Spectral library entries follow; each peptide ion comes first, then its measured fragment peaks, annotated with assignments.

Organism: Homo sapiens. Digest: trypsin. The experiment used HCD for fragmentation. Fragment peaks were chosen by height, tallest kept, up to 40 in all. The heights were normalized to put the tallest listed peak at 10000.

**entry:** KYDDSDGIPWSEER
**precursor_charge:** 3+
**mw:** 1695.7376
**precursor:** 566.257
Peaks
125.072 <1367>,
129.103 <1470>,
136.076 <385> imm(Y),
159.093 <314> imm(W),
171.114 <323> GI internal,
175.120 <2515> y1,
225.100 <274>,
228.256 <259>,
232.063 <1244>,
244.168 <415>,
256.146 <3242> PW-CO internal,
261.157 <252>,
284.141 <2573> PW internal,
284.378 <270>,
288.205 <316>,
294.953 <539>,
304.163 <4326> y2,
333.004 <679>,
357.251 <302>,
389.187 <284> b3-H2O,
402.190 <3735> y6++,
411.871 <291>,
414.198 <323>,
446.924 <344>,
490.144 <473>,
500.214 <378> PWSE internal,
520.238 <10000> y4,
522.231 <424>,
706.319 <5859> y5,
708.320 <611>,
724.286 <500> b6,
763.295 <562> b7-H2O,
781.301 <2345> b7,
803.371 <6812> y6,
894.384 <1351> b8,
905.458 <520>,
1113.787 <384>,
1178.537 <381>,
1255.126 <355>,
1753.824 <405>
Confidence: almost certain, 99%

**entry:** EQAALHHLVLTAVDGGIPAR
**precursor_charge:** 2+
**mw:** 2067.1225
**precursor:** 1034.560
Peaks
246.480 <399>,
250.987 <423>,
251.148 <453> LH internal,
275.123 <616> HH internal,
277.920 <395>,
294.952 <1125>,
295.185 <442>,
297.395 <456>,
305.989 <433>,
326.182 <561> y3-NH3,
341.988 <410>,
343.208 <1838> y3,
405.244 <736>,
504.670 <456>,
570.333 <6164> y6,
622.339 <578>,
625.431 <520>,
650.323 <2597> b6,
709.904 <630> y14++,
759.385 <1130> a7,
769.382 <558>,
778.434 <2120> y15++,
778.938 <2254> y15++ isotope,
787.378 <2572> b7,
855.464 <918> y9,
870.993 <563>,
883.468 <610>,
900.463 <827> b8,
906.001 <1031> y18++,
949.959 <638>,
956.506 <2259> y10,
999.527 <1777> b9,
1025.565 <10000> p-H2O++,
1069.609 <3654> y11,
1070.599 <1688>,
1168.661 <3714> y12,
1281.740 <4798> y13,
1418.797 <4675> y14,
1499.795 <1037>,
1555.879 <1045> y15
Confidence: almost certain, 99%